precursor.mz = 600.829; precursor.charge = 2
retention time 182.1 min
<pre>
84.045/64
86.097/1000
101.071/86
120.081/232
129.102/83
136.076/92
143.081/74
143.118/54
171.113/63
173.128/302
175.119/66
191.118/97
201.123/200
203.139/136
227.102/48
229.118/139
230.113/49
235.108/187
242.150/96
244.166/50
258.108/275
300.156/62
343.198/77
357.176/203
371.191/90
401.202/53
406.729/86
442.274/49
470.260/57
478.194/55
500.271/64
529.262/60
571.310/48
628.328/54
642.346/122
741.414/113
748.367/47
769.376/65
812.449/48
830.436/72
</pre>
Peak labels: 84.045 -> Imm-Q-NH3, 86.097 -> Imm-L/I, 101.071 -> Imm-Q, 143.081 -> internal AA, 143.118 -> internal AV-CO, 171.113 -> internal AV, 201.123 -> internal DI-CO, 203.139 -> y2, 229.118 -> internal DI, 242.150 -> b2, 258.108 -> internal AAD, 300.156 -> y3-H2O, 343.198 -> internal TAVA, 357.176 -> b3, 371.191 -> y4-H2O, 401.202 -> internal DITA, 470.260 -> b4, 571.310 -> b5, 642.346 -> b6, 741.414 -> b7, 812.449 -> b8
Best candidate: LQDITAVAADLA
Assignment confidence: high, 99%
Mods: none | Calculated mass: 1199.6398 Da | Share of listed intensity explained: 63% | Bonds covered: 8 of 11 | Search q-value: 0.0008 | Precursor neutral mass: 1199.643 Da

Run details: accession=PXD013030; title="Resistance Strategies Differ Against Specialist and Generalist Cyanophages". Sample conditions: organism: Synechococcus; treatment: cyanophage infection. The proteins underwent trypsin digestion. Acquisition: HCD on Q Exactive.